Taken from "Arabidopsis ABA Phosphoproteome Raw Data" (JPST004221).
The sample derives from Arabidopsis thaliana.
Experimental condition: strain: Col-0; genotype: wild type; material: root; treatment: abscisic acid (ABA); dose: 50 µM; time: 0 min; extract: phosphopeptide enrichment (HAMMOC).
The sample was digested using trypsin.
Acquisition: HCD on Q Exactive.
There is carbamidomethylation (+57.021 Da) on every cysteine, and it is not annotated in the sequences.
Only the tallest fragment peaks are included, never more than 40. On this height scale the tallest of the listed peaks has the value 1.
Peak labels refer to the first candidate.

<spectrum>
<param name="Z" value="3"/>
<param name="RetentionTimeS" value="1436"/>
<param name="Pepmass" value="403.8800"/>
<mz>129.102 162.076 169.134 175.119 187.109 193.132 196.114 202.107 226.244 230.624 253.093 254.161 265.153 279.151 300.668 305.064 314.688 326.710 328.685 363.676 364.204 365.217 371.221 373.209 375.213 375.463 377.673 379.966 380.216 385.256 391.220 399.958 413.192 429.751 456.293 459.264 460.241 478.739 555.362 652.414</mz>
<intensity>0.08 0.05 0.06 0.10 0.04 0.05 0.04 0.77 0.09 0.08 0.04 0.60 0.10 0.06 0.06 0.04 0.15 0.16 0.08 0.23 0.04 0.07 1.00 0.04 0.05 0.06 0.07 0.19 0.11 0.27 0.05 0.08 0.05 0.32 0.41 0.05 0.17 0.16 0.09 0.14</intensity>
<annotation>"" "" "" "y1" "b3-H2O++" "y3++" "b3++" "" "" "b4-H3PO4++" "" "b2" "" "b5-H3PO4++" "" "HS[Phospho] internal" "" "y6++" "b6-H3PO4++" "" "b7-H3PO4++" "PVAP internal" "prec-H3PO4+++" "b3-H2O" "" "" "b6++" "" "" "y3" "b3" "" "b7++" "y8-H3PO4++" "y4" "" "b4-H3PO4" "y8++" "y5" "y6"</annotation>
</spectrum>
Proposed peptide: RPHS[Phospho]PVAPLR (secure)
Mass error: +0.2 ppm; Explained intensity: 66%; Backbone bonds with an ion: 7 of 9; Neutral mass: 1208.618 Da